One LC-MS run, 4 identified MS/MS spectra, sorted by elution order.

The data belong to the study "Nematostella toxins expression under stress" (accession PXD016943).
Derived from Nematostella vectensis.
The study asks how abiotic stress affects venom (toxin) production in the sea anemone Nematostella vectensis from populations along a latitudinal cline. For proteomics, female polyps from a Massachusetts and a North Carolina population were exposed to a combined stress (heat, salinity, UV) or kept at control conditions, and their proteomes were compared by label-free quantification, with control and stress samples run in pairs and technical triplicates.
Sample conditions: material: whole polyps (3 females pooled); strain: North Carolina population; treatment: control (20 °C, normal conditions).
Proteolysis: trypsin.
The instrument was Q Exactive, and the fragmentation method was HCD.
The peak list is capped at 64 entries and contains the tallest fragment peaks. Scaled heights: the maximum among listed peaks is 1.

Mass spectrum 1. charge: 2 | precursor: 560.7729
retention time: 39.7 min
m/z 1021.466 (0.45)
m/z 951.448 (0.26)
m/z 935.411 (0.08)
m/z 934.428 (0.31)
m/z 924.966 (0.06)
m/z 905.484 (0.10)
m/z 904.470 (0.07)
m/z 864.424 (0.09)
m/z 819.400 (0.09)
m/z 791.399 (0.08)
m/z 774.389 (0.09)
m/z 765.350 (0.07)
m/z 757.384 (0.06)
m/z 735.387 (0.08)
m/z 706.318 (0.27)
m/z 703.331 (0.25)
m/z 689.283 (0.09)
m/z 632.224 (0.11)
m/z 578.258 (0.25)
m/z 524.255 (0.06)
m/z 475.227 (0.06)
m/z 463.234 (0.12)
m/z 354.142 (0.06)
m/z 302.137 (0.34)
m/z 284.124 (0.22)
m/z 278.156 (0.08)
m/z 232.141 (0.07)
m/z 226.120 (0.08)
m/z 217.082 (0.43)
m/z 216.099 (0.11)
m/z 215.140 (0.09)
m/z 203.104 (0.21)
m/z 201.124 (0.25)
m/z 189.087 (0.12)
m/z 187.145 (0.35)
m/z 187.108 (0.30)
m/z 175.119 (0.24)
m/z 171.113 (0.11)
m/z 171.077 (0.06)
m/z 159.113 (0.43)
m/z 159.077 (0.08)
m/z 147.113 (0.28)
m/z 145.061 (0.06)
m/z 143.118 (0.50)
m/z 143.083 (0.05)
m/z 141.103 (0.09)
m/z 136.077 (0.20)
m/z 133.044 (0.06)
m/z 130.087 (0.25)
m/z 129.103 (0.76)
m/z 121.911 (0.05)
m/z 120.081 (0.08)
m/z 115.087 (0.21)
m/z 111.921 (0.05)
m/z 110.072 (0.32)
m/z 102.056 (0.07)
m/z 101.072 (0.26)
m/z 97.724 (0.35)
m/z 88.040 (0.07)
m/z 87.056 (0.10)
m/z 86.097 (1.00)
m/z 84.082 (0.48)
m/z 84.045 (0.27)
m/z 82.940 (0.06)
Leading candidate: VSDLQDGQMK [secure]
Bond coverage: 8 of 9
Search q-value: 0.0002
Order taken from the database: G7-Q8
Fragment annotation:
m/z 1021.466 (0.45) y9
m/z 951.448 (0.26) unknown
m/z 935.411 (0.08) unknown
m/z 934.428 (0.31) y8
m/z 924.966 (0.06) unknown
m/z 905.484 (0.10) unknown
m/z 904.470 (0.07) unknown
m/z 864.424 (0.09) unknown
m/z 819.400 (0.09) y7
m/z 791.399 (0.08) unknown
m/z 774.389 (0.09) unknown
m/z 765.350 (0.07) unknown
m/z 757.384 (0.06) unknown
m/z 735.387 (0.08) unknown
m/z 706.318 (0.27) y6
m/z 703.331 (0.25) unknown
m/z 689.283 (0.09) y6-NH3
m/z 632.224 (0.11) unknown
m/z 578.258 (0.25) y5
m/z 524.255 (0.06) unknown
m/z 475.227 (0.06) unknown
m/z 463.234 (0.12) y4
m/z 354.142 (0.06) unknown
m/z 302.137 (0.34) b3
m/z 284.124 (0.22) b3-H2O
m/z 278.156 (0.08) y2
m/z 232.141 (0.07) unknown
m/z 226.120 (0.08) unknown
m/z 217.082 (0.43) unknown
m/z 216.099 (0.11) unknown
m/z 215.140 (0.09) unknown
m/z 203.104 (0.21) unknown
m/z 201.124 (0.25) unknown
m/z 189.087 (0.12) unknown
m/z 187.145 (0.35) unknown
m/z 187.108 (0.30) b2
m/z 175.119 (0.24) unknown
m/z 171.113 (0.11) unknown
m/z 171.077 (0.06) unknown
m/z 159.113 (0.43) a2
m/z 159.077 (0.08) unknown
m/z 147.113 (0.28) y1
m/z 145.061 (0.06) unknown
m/z 143.118 (0.50) unknown
m/z 143.083 (0.05) unknown
m/z 141.103 (0.09) unknown
m/z 136.077 (0.20) unknown
m/z 133.044 (0.06) unknown
m/z 130.087 (0.25) y1-NH3
m/z 129.103 (0.76) y1-H2O
m/z 121.911 (0.05) unknown
m/z 120.081 (0.08) unknown
m/z 115.087 (0.21) unknown
m/z 111.921 (0.05) unknown
m/z 110.072 (0.32) unknown
m/z 102.056 (0.07) unknown
m/z 101.072 (0.26) Imm-Q
m/z 97.724 (0.35) unknown
m/z 88.040 (0.07) Imm-D
m/z 87.056 (0.10) unknown
m/z 86.097 (1.00) Imm-L/I
m/z 84.082 (0.48) Imm-K-NH3
m/z 84.045 (0.27) Imm-Q-NH3
m/z 82.940 (0.06) unknown

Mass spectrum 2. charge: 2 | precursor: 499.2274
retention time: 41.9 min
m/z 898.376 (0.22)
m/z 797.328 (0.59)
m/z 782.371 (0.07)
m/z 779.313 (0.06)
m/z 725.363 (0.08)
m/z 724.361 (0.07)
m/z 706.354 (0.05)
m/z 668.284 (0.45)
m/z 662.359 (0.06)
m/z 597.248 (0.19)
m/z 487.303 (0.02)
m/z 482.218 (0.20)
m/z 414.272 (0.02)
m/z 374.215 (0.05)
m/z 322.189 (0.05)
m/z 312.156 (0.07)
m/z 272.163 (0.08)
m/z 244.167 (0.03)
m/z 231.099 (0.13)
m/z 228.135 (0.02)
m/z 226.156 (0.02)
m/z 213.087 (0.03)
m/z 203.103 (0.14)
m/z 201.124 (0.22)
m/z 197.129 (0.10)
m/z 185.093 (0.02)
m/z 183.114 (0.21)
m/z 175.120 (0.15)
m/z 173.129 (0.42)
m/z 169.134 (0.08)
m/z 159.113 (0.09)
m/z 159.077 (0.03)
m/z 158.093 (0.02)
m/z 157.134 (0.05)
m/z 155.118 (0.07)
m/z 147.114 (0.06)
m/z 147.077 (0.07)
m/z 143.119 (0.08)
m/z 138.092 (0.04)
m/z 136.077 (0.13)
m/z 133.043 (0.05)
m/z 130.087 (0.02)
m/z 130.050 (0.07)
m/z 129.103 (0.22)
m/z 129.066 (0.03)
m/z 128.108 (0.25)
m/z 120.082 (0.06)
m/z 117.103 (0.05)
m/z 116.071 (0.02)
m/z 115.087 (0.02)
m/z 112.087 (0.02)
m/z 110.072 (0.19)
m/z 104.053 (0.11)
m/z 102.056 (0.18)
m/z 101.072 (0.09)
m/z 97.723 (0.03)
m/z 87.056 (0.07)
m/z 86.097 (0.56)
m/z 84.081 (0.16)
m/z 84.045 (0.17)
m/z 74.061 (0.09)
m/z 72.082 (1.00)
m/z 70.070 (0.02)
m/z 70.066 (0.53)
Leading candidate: VTEADC[+57.0215]FR [secure]
Bond coverage: 7 of 7
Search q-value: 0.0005
Order taken from the database: none
Fragment annotation:
m/z 898.376 (0.22) y7
m/z 797.328 (0.59) y6
m/z 782.371 (0.07) unknown
m/z 779.313 (0.06) y6-H2O
m/z 725.363 (0.08) unknown
m/z 724.361 (0.07) unknown
m/z 706.354 (0.05) unknown
m/z 668.284 (0.45) y5
m/z 662.359 (0.06) unknown
m/z 597.248 (0.19) y4
m/z 487.303 (0.02) unknown
m/z 482.218 (0.20) y3
m/z 414.272 (0.02) unknown
m/z 374.215 (0.05) unknown
m/z 322.189 (0.05) y2
m/z 312.156 (0.07) b3-H2O
m/z 272.163 (0.08) unknown
m/z 244.167 (0.03) unknown
m/z 231.099 (0.13) internal TE
m/z 228.135 (0.02) unknown
m/z 226.156 (0.02) unknown
m/z 213.087 (0.03) internal TE-H2O
m/z 203.103 (0.14) internal TE-CO
m/z 201.124 (0.22) b2
m/z 197.129 (0.10) unknown
m/z 185.093 (0.02) unknown
m/z 183.114 (0.21) b2-H2O
m/z 175.120 (0.15) y1
m/z 173.129 (0.42) a2
m/z 169.134 (0.08) unknown
m/z 159.113 (0.09) unknown
m/z 159.077 (0.03) unknown
m/z 158.093 (0.02) y1-NH3
m/z 157.134 (0.05) unknown
m/z 155.118 (0.07) unknown
m/z 147.114 (0.06) unknown
m/z 147.077 (0.07) unknown
m/z 143.119 (0.08) unknown
m/z 138.092 (0.04) unknown
m/z 136.077 (0.13) unknown
m/z 133.043 (0.05) Imm-C(cam)
m/z 130.087 (0.02) unknown
m/z 130.050 (0.07) unknown
m/z 129.103 (0.22) unknown
m/z 129.066 (0.03) unknown
m/z 128.108 (0.25) unknown
m/z 120.082 (0.06) Imm-F
m/z 117.103 (0.05) unknown
m/z 116.071 (0.02) unknown
m/z 115.087 (0.02) unknown
m/z 112.087 (0.02) Imm-R-NH3
m/z 110.072 (0.19) unknown
m/z 104.053 (0.11) unknown
m/z 102.056 (0.18) Imm-E
m/z 101.072 (0.09) unknown
m/z 97.723 (0.03) unknown
m/z 87.056 (0.07) unknown
m/z 86.097 (0.56) unknown
m/z 84.081 (0.16) unknown
m/z 84.045 (0.17) Imm-E-H2O
m/z 74.061 (0.09) Imm-T
m/z 72.082 (1.00) Imm-V
m/z 70.070 (0.02) unknown
m/z 70.066 (0.53) unknown

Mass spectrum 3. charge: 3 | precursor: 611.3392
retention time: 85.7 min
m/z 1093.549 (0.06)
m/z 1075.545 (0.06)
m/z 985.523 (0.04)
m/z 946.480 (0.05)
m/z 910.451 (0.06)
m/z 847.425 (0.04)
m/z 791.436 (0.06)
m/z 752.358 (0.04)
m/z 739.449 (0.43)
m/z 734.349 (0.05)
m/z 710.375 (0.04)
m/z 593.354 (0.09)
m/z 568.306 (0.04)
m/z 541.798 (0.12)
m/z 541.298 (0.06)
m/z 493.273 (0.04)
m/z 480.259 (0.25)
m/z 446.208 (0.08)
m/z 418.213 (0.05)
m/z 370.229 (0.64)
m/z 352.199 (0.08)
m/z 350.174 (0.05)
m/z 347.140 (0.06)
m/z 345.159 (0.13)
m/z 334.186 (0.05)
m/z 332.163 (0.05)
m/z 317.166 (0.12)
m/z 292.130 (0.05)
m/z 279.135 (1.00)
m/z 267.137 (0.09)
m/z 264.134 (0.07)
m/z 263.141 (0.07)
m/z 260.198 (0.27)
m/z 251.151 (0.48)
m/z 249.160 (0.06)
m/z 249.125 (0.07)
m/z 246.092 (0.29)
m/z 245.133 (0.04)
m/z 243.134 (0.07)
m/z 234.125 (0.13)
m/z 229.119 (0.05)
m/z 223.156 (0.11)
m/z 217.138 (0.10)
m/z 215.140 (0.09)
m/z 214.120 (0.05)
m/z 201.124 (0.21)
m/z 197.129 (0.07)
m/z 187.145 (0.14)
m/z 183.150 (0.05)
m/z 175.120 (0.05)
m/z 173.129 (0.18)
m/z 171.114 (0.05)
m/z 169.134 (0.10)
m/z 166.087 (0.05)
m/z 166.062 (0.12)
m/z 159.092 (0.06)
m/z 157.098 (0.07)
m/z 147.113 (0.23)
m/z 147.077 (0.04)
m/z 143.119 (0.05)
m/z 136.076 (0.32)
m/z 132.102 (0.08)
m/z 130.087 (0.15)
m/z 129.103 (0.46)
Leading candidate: LHTLGDDLLDPRPEIK [probable]
Bond coverage: 6 of 15
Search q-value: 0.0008
Order taken from the database: L1-H2, L4-D7, L8-D10, P11-E14
Fragment annotation:
m/z 1093.549 (0.06) b10
m/z 1075.545 (0.06) b10-H2O
m/z 985.523 (0.04) unknown
m/z 946.480 (0.05) unknown
m/z 910.451 (0.06) unknown
m/z 847.425 (0.04) unknown
m/z 791.436 (0.06) y14²⁺
m/z 752.358 (0.04) b7
m/z 739.449 (0.43) y6
m/z 734.349 (0.05) b7-H2O
m/z 710.375 (0.04) unknown
m/z 593.354 (0.09) unknown
m/z 568.306 (0.04) unknown
m/z 541.798 (0.12) unknown
m/z 541.298 (0.06) unknown
m/z 493.273 (0.04) unknown
m/z 480.259 (0.25) internal PRPE
m/z 446.208 (0.08) unknown
m/z 418.213 (0.05) unknown
m/z 370.229 (0.64) y6²⁺
m/z 352.199 (0.08) b3
m/z 350.174 (0.05) unknown
m/z 347.140 (0.06) unknown
m/z 345.159 (0.13) unknown
m/z 334.186 (0.05) b3-H2O
m/z 332.163 (0.05) unknown
m/z 317.166 (0.12) unknown
m/z 292.130 (0.05) unknown
m/z 279.135 (1.00) unknown
m/z 267.137 (0.09) unknown
m/z 264.134 (0.07) unknown
m/z 263.141 (0.07) unknown
m/z 260.198 (0.27) y2
m/z 251.151 (0.48) b2
m/z 249.160 (0.06) unknown
m/z 249.125 (0.07) unknown
m/z 246.092 (0.29) unknown
m/z 245.133 (0.04) unknown
m/z 243.134 (0.07) unknown
m/z 234.125 (0.13) unknown
m/z 229.119 (0.05) unknown
m/z 223.156 (0.11) a2
m/z 217.138 (0.10) unknown
m/z 215.140 (0.09) unknown
m/z 214.120 (0.05) unknown
m/z 201.124 (0.21) unknown
m/z 197.129 (0.07) unknown
m/z 187.145 (0.14) unknown
m/z 183.150 (0.05) unknown
m/z 175.120 (0.05) unknown
m/z 173.129 (0.18) unknown
m/z 171.114 (0.05) unknown
m/z 169.134 (0.10) unknown
m/z 166.087 (0.05) unknown
m/z 166.062 (0.12) unknown
m/z 159.092 (0.06) unknown
m/z 157.098 (0.07) unknown
m/z 147.113 (0.23) y1
m/z 147.077 (0.04) unknown
m/z 143.119 (0.05) unknown
m/z 136.076 (0.32) unknown
m/z 132.102 (0.08) unknown
m/z 130.087 (0.15) y1-NH3
m/z 129.103 (0.46) y1-H2O

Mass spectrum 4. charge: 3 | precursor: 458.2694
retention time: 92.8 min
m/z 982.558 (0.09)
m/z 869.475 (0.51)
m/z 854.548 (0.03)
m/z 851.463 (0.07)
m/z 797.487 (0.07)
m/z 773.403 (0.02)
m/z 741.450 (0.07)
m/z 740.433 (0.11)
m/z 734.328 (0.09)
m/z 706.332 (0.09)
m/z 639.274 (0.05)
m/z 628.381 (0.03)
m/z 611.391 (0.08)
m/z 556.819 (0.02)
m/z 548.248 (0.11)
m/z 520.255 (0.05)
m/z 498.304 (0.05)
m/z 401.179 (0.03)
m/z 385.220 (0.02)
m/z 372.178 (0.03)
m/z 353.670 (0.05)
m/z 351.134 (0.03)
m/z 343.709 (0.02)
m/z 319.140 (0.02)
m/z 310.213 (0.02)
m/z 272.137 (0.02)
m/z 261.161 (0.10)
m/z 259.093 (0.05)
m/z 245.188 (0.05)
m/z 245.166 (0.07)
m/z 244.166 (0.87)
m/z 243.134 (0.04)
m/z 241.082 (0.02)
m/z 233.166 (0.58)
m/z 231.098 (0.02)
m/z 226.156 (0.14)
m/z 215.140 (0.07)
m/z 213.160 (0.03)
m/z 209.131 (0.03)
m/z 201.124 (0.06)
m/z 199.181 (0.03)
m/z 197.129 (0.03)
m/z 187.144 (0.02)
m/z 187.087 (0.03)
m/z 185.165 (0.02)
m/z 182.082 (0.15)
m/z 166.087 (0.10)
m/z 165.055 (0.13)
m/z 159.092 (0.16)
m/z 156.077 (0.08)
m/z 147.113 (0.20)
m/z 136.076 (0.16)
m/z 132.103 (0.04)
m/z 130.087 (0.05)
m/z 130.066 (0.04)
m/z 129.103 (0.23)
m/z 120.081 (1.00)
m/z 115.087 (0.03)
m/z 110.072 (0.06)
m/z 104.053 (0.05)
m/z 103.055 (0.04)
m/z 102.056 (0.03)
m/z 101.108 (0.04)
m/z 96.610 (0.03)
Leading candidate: FIEELLIRDPK [secure]
Bond coverage: 5 of 10
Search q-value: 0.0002
Order taken from the database: F1-I2, I7-D9
Fragment annotation:
m/z 982.558 (0.09) unknown
m/z 869.475 (0.51) unknown
m/z 854.548 (0.03) y7
m/z 851.463 (0.07) unknown
m/z 797.487 (0.07) unknown
m/z 773.403 (0.02) unknown
m/z 741.450 (0.07) unknown
m/z 740.433 (0.11) unknown
m/z 734.328 (0.09) unknown
m/z 706.332 (0.09) unknown
m/z 639.274 (0.05) unknown
m/z 628.381 (0.03) y5
m/z 611.391 (0.08) unknown
m/z 556.819 (0.02) y9²⁺
m/z 548.248 (0.11) unknown
m/z 520.255 (0.05) unknown
m/z 498.304 (0.05) internal LIRD
m/z 401.179 (0.03) unknown
m/z 385.220 (0.02) internal IRD
m/z 372.178 (0.03) internal IEE
m/z 353.670 (0.05) unknown
m/z 351.134 (0.03) unknown
m/z 343.709 (0.02) unknown
m/z 319.140 (0.02) unknown
m/z 310.213 (0.02) unknown
m/z 272.137 (0.02) internal RD
m/z 261.161 (0.10) b2
m/z 259.093 (0.05) internal EE
m/z 245.188 (0.05) unknown
m/z 245.166 (0.07) unknown
m/z 244.166 (0.87) y2
m/z 243.134 (0.04) internal IE
m/z 241.082 (0.02) internal EE-H2O
m/z 233.166 (0.58) a2
m/z 231.098 (0.02) internal EE-CO
m/z 226.156 (0.14) y2-H2O
m/z 215.140 (0.07) internal IE-CO
m/z 213.160 (0.03) unknown
m/z 209.131 (0.03) unknown
m/z 201.124 (0.06) unknown
m/z 199.181 (0.03) unknown
m/z 197.129 (0.03) unknown
m/z 187.144 (0.02) unknown
m/z 187.087 (0.03) unknown
m/z 185.165 (0.02) unknown
m/z 182.082 (0.15) unknown
m/z 166.087 (0.10) unknown
m/z 165.055 (0.13) unknown
m/z 159.092 (0.16) unknown
m/z 156.077 (0.08) unknown
m/z 147.113 (0.20) y1
m/z 136.076 (0.16) unknown
m/z 132.103 (0.04) unknown
m/z 130.087 (0.05) y1-NH3
m/z 130.066 (0.04) unknown
m/z 129.103 (0.23) y1-H2O
m/z 120.081 (1.00) Imm-F
m/z 115.087 (0.03) unknown
m/z 110.072 (0.06) unknown
m/z 104.053 (0.05) unknown
m/z 103.055 (0.04) unknown
m/z 102.056 (0.03) Imm-E
m/z 101.108 (0.04) Imm-K
m/z 96.610 (0.03) unknown